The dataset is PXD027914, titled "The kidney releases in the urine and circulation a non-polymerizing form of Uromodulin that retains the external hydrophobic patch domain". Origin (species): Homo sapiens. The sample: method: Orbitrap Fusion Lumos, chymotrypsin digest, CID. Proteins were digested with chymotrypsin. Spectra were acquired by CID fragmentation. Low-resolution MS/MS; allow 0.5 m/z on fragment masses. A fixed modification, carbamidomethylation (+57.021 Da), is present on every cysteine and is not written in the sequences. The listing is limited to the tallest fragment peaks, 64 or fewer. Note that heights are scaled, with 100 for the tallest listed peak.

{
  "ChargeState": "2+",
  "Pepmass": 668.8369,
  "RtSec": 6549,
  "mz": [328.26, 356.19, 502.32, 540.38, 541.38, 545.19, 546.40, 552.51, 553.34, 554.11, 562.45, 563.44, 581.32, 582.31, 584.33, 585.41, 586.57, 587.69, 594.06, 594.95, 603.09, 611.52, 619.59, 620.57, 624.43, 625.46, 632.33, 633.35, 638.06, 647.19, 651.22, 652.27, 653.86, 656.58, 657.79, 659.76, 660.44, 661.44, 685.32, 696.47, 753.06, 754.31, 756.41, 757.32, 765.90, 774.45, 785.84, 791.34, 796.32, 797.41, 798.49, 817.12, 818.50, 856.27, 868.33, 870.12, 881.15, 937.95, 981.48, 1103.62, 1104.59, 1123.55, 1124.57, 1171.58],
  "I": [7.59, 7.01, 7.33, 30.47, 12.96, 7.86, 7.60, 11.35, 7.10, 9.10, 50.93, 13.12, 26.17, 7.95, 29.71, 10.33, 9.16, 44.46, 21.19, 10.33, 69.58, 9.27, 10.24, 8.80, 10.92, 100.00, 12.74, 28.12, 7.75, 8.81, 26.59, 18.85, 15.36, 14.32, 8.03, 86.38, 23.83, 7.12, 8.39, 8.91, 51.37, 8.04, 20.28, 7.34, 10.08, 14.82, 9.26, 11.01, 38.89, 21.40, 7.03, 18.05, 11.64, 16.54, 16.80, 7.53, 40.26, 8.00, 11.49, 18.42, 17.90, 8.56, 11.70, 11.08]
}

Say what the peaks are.
328.26 a3+ | 356.19 b3+ | 581.32 y5+ | 582.31 y5+ iso1 | 584.33 b5+ | 585.41 b5+ iso1 | 652.27 y6+ | 659.76 precursor-H2O++ | 685.32 b6+ | 756.41 b7+ | 757.32 b7+ iso1 | 868.33 y8+ | 981.48 y9+ | 1171.58 b11+

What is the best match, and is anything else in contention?
LEILDTAGTEQF (confidence 0.99)